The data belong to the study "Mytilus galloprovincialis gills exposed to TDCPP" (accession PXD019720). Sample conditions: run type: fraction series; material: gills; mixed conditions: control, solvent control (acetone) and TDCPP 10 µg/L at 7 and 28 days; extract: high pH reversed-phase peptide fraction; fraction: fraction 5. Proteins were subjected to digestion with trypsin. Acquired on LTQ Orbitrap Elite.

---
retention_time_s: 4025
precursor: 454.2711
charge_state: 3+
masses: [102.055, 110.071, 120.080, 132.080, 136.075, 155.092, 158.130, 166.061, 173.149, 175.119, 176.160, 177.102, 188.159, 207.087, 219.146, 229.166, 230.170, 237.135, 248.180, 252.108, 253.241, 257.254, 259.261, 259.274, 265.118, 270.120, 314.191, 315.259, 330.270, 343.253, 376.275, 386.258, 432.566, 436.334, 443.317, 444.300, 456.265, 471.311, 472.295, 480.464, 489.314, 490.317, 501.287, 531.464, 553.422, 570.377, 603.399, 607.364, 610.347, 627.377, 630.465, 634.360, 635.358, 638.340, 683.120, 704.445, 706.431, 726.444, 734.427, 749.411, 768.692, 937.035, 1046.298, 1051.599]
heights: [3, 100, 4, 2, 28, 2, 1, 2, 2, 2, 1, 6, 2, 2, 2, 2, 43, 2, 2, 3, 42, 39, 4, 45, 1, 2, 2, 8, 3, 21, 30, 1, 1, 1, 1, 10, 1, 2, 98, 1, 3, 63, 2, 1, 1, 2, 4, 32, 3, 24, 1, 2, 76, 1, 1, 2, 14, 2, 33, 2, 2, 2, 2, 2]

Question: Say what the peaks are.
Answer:
y1	376.275
y2	490.317
y3	627.377
y3^2	314.191
y4	726.444
b1	343.253
b2	472.295
b3	635.358
b4	734.427
y3-17	610.347
a1	315.259
a2	444.300
a3	607.364
a4	706.431
int VH	237.135
int HN	252.108
imm(E)	102.055
imm(H)	110.071
imm(Y)	136.075
intact tag	230.170

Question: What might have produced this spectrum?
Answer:
1) [TMT6plex]-IEYVHNK[TMT6plex] (almost certain, 99%)

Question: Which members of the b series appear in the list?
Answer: b1, b2, b3 and b4.

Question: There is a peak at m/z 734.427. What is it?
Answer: What appears at m/z 734.427 is b4, namely the first 4 residues (IEYV), charge 1+.

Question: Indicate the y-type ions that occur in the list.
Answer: y1, y2, y3 and y4.